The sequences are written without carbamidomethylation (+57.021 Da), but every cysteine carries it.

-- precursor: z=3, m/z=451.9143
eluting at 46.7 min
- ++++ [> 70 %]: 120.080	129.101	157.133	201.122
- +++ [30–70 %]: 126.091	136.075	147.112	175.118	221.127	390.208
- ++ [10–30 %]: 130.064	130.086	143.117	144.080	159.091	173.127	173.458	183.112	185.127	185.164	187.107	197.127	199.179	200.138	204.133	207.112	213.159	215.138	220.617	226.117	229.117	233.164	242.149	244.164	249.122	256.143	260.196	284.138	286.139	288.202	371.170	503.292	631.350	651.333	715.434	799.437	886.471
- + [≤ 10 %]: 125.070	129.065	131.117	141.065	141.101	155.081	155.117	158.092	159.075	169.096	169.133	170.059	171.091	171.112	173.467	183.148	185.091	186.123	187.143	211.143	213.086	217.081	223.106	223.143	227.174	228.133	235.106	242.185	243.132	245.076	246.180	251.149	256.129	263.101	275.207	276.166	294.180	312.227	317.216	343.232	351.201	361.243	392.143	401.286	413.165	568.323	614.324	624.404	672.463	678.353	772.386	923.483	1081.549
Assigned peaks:
157.133 → a(2)
158.092 → y(1)-NH3
159.091 → Imm-W
175.118 → y(1)
185.127 → b(2)
276.166 → y(2)
390.208 → y(3)
503.292 → y(4)
614.324 → y(5)-NH3
631.350 → y(5)
799.437 → y(7)
886.471 → y(8)
Likeliest peptide: ALPWSPAQINTR
Certainty: 0.99
Formula: C61H96N18O17
Intensity explained: 18%
Cleavages seen: 8 of 11
Order not fixed by the main ion series: A1-L2, P3-W4, P6-A7

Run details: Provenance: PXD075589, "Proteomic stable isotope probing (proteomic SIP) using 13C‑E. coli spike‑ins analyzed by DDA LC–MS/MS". Benchmarking of proteomic stable isotope probing: peptides from E. coli grown with defined 13C enrichment (2%, 5%, 50%) were spiked into mouse fecal microbiome peptides at 10:1 or 100:1 ratios, in triplicate. The aim was to assess detection and atom% quantification of labeled peptides in a complex community background. Proteolytic enzyme: trypsin. Note that the data were acquired on Orbitrap Fusion with HCD fragmentation.